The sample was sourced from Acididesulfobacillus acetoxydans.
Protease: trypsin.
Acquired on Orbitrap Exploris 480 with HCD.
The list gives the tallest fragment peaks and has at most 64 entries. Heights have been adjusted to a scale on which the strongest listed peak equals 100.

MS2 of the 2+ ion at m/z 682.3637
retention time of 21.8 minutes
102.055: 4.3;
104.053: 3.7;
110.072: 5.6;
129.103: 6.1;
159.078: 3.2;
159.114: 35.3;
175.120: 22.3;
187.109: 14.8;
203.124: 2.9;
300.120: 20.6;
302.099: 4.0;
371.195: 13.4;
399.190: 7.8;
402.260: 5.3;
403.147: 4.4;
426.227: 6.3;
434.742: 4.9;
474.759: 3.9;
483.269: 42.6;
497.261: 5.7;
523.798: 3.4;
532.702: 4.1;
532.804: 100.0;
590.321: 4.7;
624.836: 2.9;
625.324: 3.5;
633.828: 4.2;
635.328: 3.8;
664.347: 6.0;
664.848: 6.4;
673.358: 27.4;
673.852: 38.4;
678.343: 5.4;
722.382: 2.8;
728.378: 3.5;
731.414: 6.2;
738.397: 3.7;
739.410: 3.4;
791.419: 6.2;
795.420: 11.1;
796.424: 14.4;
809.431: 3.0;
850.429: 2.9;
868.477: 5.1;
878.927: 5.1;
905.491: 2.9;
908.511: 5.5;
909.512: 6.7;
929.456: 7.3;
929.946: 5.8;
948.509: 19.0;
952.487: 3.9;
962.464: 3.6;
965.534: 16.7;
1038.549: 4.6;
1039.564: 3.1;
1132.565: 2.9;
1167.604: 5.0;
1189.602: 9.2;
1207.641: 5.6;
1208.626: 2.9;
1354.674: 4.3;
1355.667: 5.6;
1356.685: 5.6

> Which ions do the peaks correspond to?
- 175.120: y1
- 402.260: y3
- 731.414: y6
- 868.477: y7
- 434.742: y7^2
- 965.534: y8
- 483.269: y8^2
- 532.804: y9^2
- 590.321: y10^2
- 633.828: y11^2
- 300.120: b3
- 399.190: b4
- 962.464: b9
- 1189.602: b11
- 426.227: y7-17^2
- 948.509: y8-17
- 474.759: y8-17^2
- 523.798: y9-18^2
- 624.836: y11-18^2
- 625.324: y11-17^2
- 371.195: a4
- 673.358: prec-18^2
- 673.852: prec-17^2
- 102.055: Imm-E
- 110.072: Imm-H

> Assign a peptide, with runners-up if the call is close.
PSDVPHSLEARR (confident)